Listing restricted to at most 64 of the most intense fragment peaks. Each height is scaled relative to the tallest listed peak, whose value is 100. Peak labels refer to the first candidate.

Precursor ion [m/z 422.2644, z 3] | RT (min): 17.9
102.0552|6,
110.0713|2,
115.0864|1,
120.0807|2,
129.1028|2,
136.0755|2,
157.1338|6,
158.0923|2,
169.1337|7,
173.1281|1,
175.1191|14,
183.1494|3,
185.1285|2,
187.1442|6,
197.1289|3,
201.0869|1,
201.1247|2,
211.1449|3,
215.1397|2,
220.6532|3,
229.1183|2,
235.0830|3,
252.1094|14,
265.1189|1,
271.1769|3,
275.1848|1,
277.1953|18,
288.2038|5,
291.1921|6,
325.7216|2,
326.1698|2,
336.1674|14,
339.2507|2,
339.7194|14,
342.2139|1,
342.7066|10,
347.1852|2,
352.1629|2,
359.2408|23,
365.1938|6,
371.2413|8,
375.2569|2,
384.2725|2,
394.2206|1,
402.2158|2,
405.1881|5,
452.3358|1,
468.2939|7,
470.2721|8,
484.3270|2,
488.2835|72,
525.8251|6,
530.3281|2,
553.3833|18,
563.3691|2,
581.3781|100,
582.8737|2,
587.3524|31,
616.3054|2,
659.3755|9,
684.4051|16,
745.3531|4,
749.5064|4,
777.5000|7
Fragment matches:
  175.12 y1+ +R
  288.20 y2+ +I
  359.24 y3+ +A
  488.28 y4+ +E
  587.35 y5+ +V
  684.41 y6+ +P
  342.71 y6++
  525.83 y9++ +RPL
  215.14 b2+ +TL
  371.24 b3+ +R
  468.29 b4+ +P
  581.38 b5+ +L
  291.19 b5++
  339.72 b6++ +P
  777.50 b7+ +V
  158.09 y1-NH3+
  271.18 y2-NH3+
  342.21 y3-NH3+
  470.27 y4-H2O+
  197.13 b2-H2O+
  563.37 b5-H2O+
  187.14 a2+
  553.38 a5+
  749.51 a7+
  157.13 AI-CO internal
  183.15 PL-CO internal
  185.13 AI internal
  201.09 EA internal
  201.12 VE-CO internal
  211.14 PL internal
  229.12 VE internal
  326.17 PVE internal
  102.06 imm. E
Plausible peptides:
1) TLRPLPVEAIR - firm
Bonds covered: 9 of 10 | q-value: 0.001 | Source protein: 2-oxoglutarate ferredoxin oxidoreductase subunit alpha (SAMN02745219_02100, A0A1M6HUB1) | Location: 294-304 | Precursor neutral mass: 1263.771 Da | Peptide ends: one end was not made by the enzyme

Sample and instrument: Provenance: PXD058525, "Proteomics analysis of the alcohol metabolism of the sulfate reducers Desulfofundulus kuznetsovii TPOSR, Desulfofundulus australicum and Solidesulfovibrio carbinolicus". Sample details: organism: Desulfofundulus kuznetsovii; strain: TPOSR; material: cells; genotype: wild type; treatment: electron donor: lactate (control); dose: 20 mM; time: mid-exponential phase; setting: 55 °C. The proteins had been digested by trypsin. Data were collected with HCD fragmentation on Orbitrap Exploris 480.